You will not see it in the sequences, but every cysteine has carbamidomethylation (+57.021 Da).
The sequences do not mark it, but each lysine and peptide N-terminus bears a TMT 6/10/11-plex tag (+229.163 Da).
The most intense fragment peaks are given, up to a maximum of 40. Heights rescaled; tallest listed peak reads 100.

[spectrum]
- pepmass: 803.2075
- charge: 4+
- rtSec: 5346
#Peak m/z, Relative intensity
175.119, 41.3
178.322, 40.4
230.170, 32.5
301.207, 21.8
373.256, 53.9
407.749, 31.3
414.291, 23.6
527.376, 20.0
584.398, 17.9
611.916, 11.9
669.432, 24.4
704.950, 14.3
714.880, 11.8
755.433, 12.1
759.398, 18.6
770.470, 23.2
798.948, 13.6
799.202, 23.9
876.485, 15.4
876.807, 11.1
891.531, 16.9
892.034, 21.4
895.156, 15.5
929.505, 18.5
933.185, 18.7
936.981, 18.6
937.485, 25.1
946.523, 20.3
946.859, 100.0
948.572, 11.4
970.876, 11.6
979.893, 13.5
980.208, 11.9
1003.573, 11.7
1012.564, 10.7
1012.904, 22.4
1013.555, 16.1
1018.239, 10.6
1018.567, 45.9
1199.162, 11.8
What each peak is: [(175.12, "y1"), (373.26, "y3"), (407.75, "y7++"), (714.88, "y13++"), (936.98, "y17++"), (895.16, "y23+++"), (301.21, "b1"), (414.29, "b2"), (527.38, "b3"), (584.40, "b4"), (611.92, "b8++"), (669.43, "b9++"), (704.95, "b10++"), (770.47, "b11++"), (891.53, "b13++"), (946.52, "b23+++"), (1012.56, "b25+++"), (798.95, "prec-NH3++++"), (230.17, "whole tag"), (799.20, "prec-NH3++++ isotope"), (892.03, "b13++ isotope"), (937.49, "y17++ isotope"), (1012.90, "b25+++ isotope")]
Hits:
1. ALLGPALKDAMLELNASNDRGIDVVR (99%)
Modifications: only the fixed ones | Chemical formula: C134[13C]8H243N37[15N]2O42S | Calculated monoisotopic mass: 3208.8008 Da | Precursor mass error: +0.0 ppm | Intensity explained: 58% | Backbone bonds with an ion: 12 of 25 | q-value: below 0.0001

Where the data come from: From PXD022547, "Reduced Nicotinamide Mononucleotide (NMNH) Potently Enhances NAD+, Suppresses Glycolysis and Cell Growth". Source organism: Homo sapiens. Recorded for this sample: material: cultured cells. The digestion used trypsin. Tandem mass spectra were obtained on Orbitrap Fusion Lumos by means of HCD fragmentation.